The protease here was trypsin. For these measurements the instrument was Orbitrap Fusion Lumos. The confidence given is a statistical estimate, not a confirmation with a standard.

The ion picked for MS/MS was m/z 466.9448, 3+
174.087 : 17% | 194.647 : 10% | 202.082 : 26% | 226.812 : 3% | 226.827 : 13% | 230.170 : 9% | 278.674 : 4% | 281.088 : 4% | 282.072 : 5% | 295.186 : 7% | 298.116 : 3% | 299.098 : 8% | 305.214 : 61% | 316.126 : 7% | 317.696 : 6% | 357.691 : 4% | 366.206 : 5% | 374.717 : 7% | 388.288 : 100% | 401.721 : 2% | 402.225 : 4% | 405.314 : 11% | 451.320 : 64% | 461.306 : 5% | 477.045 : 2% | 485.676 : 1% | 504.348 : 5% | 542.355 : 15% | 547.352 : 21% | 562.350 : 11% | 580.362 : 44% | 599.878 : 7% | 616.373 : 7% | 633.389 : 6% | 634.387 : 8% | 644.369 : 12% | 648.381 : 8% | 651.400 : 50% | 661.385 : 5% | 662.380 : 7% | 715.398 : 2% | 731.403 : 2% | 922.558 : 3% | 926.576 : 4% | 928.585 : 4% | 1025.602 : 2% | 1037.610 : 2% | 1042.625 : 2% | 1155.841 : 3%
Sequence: NSNK(+304.21)AEK(+304.21)
Probability: 99%
Modifications: a TMTpro tag on K4 and a TMTpro tag on K7 | Elemental formula: C47[13C]14H105N13[15N]4O19 | Calculated monoisotopic mass: 1397.8124 Da | Error: +0.1 ppm | Share of listed intensity explained: 60% | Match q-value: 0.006 | From protein: Large ribosomal subunit protein uL3 (rplC, Q6MJ15) | Neutral mass: 1397.813 Da
Explained peaks: a2 = 174.087, b2 = 202.082, b3-H2O = 298.116, b3-NH3 = 299.098, cleaved tag = 305.214, b3 = 316.126, b4-NH3 2+ = 366.206, b4 2+ = 374.717, b5-NH3 2+ = 401.721, y1 = 451.320, int K(+304.21)A = 504.348, y4 2+ = 542.355, int NK(+304.21) = 547.352, y2-H2O = 562.350, y2 = 580.362, int SNK(+304.21)-H2O = 616.373, y3-H2O = 633.389, int SNK(+304.21) = 634.387, y3 = 651.400, b4-NH3 = 731.403